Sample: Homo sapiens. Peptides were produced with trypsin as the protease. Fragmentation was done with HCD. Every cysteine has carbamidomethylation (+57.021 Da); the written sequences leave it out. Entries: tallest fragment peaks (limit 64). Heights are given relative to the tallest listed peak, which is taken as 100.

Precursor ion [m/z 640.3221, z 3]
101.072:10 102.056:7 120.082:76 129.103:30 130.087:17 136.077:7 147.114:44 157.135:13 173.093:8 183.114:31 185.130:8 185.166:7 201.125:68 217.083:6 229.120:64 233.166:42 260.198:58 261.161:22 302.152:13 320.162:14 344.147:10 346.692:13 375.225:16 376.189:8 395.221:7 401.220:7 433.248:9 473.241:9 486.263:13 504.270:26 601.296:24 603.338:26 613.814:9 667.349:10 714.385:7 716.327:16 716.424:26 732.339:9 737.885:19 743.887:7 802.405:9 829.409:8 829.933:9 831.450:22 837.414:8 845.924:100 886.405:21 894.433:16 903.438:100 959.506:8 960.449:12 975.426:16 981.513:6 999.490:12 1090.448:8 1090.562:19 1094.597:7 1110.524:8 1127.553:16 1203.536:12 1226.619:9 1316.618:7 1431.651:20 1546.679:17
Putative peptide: LDSELRN(deam)MQDLVEDLK (confidence 99%)
Modifications: deamidation on N7 | Chemical formula: C80H135N21O31S | Calculated monoisotopic mass: 1917.9354 Da | Intensity explained: 58% | Order not fixed by the main ion series: L5-R6
Annotated peaks: y1 147.114, y2 260.198, y3 375.225, y4 504.270, y5 603.338, y6 716.424, y7 831.450, y8 959.506, y12++ 737.885, y13++ 802.405, y14++ 845.924, y15++ 903.438, b2 229.120, b6 714.385, b7 829.409, b8 960.449, b10 1203.536, b11 1316.618, y1-H2O 129.103, y1-NH3 130.087, y4-H2O 486.263, y14-NH3++ 837.414, y15-H2O++ 894.433, a2 201.125, internal SE 217.083, internal VED 344.147, imm(Q) 101.072, imm(E) 102.056